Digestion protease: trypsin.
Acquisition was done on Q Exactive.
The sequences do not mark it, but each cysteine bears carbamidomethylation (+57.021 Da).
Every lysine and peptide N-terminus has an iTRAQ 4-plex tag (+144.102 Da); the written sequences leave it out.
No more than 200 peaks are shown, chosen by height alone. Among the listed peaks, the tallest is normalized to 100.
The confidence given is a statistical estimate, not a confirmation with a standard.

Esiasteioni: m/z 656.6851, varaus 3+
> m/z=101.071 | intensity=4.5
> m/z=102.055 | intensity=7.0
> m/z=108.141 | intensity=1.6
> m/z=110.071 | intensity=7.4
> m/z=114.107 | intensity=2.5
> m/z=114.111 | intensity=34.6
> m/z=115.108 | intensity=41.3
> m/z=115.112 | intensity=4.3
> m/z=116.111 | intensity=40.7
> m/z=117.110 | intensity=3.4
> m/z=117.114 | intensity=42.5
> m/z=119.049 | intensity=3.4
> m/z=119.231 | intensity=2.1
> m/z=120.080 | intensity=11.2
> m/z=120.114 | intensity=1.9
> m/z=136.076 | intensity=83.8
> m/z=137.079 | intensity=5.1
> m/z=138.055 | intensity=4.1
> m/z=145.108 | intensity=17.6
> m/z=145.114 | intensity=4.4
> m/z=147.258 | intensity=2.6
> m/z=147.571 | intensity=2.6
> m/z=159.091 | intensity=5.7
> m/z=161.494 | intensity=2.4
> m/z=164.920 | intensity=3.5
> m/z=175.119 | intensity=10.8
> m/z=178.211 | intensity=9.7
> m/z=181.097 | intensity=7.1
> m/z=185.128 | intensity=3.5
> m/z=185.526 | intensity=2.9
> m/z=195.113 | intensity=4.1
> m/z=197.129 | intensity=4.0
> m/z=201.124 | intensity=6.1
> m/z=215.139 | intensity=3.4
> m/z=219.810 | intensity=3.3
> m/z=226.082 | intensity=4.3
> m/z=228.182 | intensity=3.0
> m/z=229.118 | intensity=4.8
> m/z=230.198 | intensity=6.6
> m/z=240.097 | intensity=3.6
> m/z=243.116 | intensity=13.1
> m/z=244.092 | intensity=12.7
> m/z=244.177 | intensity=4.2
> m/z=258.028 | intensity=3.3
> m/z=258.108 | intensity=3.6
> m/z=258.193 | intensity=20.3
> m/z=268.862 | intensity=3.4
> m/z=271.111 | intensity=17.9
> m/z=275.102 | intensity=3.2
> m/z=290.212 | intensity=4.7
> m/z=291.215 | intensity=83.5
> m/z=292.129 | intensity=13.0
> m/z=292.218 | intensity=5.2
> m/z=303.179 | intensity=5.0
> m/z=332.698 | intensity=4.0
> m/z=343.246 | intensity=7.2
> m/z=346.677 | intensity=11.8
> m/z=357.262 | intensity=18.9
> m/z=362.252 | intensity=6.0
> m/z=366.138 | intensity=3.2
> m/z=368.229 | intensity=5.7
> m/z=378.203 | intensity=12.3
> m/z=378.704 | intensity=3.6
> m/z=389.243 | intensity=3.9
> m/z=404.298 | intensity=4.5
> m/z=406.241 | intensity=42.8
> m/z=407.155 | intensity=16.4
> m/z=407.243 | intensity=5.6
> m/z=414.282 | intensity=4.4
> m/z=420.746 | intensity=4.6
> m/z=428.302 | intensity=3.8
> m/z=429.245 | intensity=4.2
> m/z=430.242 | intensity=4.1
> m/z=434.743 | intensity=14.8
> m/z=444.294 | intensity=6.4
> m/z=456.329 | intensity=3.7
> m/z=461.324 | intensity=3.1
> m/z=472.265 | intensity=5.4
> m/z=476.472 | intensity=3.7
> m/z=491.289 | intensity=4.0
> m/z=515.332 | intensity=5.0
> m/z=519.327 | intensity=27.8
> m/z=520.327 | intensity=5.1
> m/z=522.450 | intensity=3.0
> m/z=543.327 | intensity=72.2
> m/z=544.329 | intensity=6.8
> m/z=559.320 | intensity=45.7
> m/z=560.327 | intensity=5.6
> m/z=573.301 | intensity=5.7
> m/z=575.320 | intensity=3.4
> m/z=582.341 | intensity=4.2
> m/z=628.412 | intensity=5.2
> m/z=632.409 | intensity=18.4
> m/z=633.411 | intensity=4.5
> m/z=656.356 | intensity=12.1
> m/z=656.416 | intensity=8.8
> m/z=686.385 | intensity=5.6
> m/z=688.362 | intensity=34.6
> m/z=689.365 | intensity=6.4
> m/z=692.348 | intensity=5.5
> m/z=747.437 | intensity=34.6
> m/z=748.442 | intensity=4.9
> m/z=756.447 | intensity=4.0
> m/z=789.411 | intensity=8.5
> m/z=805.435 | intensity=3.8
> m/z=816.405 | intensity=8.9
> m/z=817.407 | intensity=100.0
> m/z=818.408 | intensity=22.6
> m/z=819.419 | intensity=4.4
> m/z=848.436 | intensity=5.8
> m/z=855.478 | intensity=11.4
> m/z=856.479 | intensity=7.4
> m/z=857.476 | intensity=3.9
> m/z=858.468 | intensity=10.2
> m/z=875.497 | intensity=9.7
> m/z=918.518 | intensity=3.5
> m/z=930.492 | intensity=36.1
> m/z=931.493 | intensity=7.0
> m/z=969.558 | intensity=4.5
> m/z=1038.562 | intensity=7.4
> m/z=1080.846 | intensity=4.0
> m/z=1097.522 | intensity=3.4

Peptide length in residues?
Its length is 14 residues.

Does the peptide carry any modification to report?
No reportable modification.

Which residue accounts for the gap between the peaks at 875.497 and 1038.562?
The gap amounts to 163.065; the matching residue is tyrosine (Y) at residue mass 163.063.

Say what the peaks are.
291.215: y1+ | 406.241: y2+ | 519.327: y3+ | 632.409: y4+ | 747.437: y5+ | 875.497: y6+ | 1038.562: y7+ | 258.193: b1+ | 357.262: b2+ | 444.294: b3+ | 559.320: b4+ | 688.362: b5+ | 817.407: b6+ | 930.492: b7+ | 195.113: y2-NH3++ | 858.468: y6-NH3+ | 429.245: y6-H2O++ | 230.198: a1+ | 789.411: a6+ | 201.124: internal DL-CO | 229.118: internal DL | 244.092: internal QD | 292.129: internal YQ | 407.155: internal YQD | 101.071: imm. Q | 102.055: imm. E | 136.076: imm. Y | 145.108: tag ion | 114.107: reporter ion | 114.111: reporter ion | 115.108: reporter ion | 115.112: reporter ion | 116.111: reporter ion | 117.110: reporter ion | 117.114: reporter ion | 137.079: imm. Y iso1 | 292.218: y1+ iso1 | 407.243: y2+ iso1 | 520.327: y3+ iso1 | 560.327: b4+ iso1 | 633.411: y4+ iso1 | 689.365: b5+ iso1 | 748.442: y5+ iso1 | 818.408: b6+ iso1 | 931.493: b7+ iso1

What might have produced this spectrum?
IVSDEEIYQDLLDK
Est. probability: 0.99

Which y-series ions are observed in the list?
y1, y2, y3, y4, y5, y6 and y7.

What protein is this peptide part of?
V-type proton ATPase subunit E 2 (Atp6v1e2, Q9D593), residues 105 to 118.

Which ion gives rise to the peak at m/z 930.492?
At m/z 930.492: b7+, corresponding to the first 7 residues (IVSDEEI), charge 1+.

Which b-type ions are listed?
b1, b2, b3, b4, b5, b6 and b7.